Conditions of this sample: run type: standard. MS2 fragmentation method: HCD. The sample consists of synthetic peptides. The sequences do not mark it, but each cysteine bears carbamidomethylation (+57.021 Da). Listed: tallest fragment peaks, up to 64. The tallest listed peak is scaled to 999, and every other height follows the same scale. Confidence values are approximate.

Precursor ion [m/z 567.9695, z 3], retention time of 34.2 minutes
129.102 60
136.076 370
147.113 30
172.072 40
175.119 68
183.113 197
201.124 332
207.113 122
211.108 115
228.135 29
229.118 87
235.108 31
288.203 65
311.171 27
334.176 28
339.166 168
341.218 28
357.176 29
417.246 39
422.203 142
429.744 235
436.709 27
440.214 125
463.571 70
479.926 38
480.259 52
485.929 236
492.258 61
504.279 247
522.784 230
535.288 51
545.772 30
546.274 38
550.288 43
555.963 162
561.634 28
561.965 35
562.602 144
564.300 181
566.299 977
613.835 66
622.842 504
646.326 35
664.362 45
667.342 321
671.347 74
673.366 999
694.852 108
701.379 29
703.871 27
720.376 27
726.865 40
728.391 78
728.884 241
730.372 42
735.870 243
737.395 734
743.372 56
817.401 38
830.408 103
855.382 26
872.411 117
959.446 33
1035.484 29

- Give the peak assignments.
  175.119 y(1) | 504.279 y(4) | 429.744 y(7)(2+) | 522.784 y(8)(2+) | 566.299 y(9)(2+) | 622.842 y(10)(2+) | 673.366 y(11)(2+) | 737.395 y(12)(2+) | 229.118 b(2) | 357.176 b(3) | 613.835 y(10)-18(2+) | 664.362 y(11)-18(2+) | 728.391 y(12)-18(2+) | 728.884 y(12)-17(2+) | 211.108 b(2)-18 | 339.166 b(3)-18 | 440.214 b(4)-18 | 201.124 a(2) | 561.965 precursor-18(3+) | 228.135 int VQ

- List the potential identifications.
  * EVQTLSWPRTVTER	secure, 99%